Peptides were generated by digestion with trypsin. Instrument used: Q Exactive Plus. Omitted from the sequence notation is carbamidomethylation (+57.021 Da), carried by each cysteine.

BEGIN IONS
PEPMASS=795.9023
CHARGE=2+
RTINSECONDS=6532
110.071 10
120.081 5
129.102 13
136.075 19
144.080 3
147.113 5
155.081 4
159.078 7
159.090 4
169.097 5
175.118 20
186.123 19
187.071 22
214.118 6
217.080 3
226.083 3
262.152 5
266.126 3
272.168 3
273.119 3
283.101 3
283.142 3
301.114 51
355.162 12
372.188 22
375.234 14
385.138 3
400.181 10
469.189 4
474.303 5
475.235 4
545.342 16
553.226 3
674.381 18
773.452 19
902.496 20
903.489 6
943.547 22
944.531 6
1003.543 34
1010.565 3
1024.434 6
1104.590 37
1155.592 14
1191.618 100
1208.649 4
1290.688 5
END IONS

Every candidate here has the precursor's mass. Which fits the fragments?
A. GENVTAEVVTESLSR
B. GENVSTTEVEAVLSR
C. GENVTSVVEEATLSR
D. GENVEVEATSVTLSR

Candidate B.

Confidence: 0.99
Interpreted peaks: y11 = 1191.618; b3 = 301.114; y10 = 1104.590; y9 = 1003.543; b2 = 187.071; a4 = 372.188; y1 = 175.118; y8 = 902.496; int. NV-CO = 186.123; y7 = 773.452; y6 = 674.381; y5 = 545.342; y3 = 375.234; b4 = 400.181; a2 = 159.078; int. NV = 214.118; y12 = 1290.688; y2 = 262.152; y4 = 474.303; a3 = 273.119; b3-H2O = 283.101